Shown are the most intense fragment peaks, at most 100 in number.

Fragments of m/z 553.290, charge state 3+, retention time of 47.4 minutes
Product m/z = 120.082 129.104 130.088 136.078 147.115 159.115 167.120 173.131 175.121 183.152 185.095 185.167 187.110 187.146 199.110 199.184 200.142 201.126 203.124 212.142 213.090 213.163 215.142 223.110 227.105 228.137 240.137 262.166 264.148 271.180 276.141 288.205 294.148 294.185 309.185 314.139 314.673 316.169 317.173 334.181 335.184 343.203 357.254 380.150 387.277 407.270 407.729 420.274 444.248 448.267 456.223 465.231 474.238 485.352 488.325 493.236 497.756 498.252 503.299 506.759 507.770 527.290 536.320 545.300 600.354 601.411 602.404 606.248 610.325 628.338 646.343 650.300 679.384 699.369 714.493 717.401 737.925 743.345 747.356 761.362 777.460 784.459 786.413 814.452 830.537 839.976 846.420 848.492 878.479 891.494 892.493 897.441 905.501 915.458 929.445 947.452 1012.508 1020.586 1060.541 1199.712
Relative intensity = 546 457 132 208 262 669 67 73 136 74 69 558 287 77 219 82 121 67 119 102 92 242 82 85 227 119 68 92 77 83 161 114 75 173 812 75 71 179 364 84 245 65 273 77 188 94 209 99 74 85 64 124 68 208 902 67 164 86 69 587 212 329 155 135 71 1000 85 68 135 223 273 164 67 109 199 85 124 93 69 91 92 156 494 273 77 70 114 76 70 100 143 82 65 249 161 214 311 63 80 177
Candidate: KSDLTTPESYELFK
Assignment confidence: high, 99%
Chemical formula: C75H116N16O26
Theoretical neutral mass: 1656.8247 Da
Intensity explained: 31%
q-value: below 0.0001
Precursor neutral mass: 1656.848 Da
Peak assignments:
ion	m/z
y8++	506.759
F immonium	120.082
y6	786.413
y1-H2O	129.104
b5-H2O	527.290
y8	1012.508
b6	646.343
y1	147.115
y7	915.458
b6-H2O	628.338
b2-NH3	199.110
Y immonium	136.078
y2	294.185
y8-H2O++	497.756
y4	536.320
b5	545.300
y1-NH3	130.088
y3	407.270
y7-H2O	897.441
b5-H2O++	264.148
int(ESY)	380.150
b3-NH3	314.139
b4	444.248
b6-H2O++	314.673
int(PESYE)	606.248
int(SYEL)	493.236

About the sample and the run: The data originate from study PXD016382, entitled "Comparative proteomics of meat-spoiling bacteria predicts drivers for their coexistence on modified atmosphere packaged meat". Experimental condition: material: bacterial cells; medium: meat simulation medium; time: exponential growth phase. enzyme=trypsin. Acquired on Q Exactive HF-X with HCD.